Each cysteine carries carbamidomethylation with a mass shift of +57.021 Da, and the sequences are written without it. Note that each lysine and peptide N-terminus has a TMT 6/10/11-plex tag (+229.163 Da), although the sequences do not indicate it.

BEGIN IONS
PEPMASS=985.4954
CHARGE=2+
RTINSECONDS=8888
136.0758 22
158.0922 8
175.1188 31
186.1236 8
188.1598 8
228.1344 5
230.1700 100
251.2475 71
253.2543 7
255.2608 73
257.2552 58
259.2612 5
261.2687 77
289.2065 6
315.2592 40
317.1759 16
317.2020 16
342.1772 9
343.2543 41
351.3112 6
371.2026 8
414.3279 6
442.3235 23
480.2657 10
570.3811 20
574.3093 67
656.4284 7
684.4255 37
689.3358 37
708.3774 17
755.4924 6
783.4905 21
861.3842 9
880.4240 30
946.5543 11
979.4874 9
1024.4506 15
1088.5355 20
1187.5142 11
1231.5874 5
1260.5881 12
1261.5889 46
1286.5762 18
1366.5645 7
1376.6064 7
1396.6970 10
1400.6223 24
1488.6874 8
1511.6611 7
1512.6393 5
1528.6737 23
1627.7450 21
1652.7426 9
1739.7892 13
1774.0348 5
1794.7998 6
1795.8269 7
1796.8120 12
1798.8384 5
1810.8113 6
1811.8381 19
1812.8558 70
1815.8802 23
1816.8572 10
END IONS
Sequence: IVQNVYYGDDWNVR
Est. probability: 0.90
Elemental formula: C87[13C]4H133N22[15N]O26
Explained intensity: 47%
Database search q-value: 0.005
Protein: Protein sleepless (MGAL_10B075248, A0A8B6EIQ6)
Position in protein: 62-75
Species: Mytilus galloprovincialis
Neutral mass: 1968.976 Da
Order not fixed by the main ion series: G8-D9, W11-V13
Annotated peaks: 136.0758: immonium Y; 158.0922: y1-NH3; 175.1188: y1; 230.1700: whole tag; 315.2592: a1; 342.1772: int VQN; 343.2543: b1; 371.2026: y3-NH3; 414.3279: a2; 442.3235: b2; 570.3811: b3; 574.3093: y4; 656.4284: a4; 684.4255: b4; 689.3358: y5; 755.4924: a5; 783.4905: b5; 861.3842: y7; 946.5543: b6; 1024.4506: y8; 1187.5142: y9; 1286.5762: y10; 1396.6970: b10; 1400.6223: y11; 1511.6611: y12-NH3; 1528.6737: y12; 1627.7450: y13

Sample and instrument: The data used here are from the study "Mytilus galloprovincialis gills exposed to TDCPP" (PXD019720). This one is from Mytilus galloprovincialis. Sample details: run type: fraction series; material: gills; mixed conditions: control, solvent control (acetone) and TDCPP 10 µg/L at 7 and 28 days; extract: high pH reversed-phase peptide fraction; fraction: fraction 4. Proteins were digested with trypsin. Recorded on LTQ Orbitrap Elite.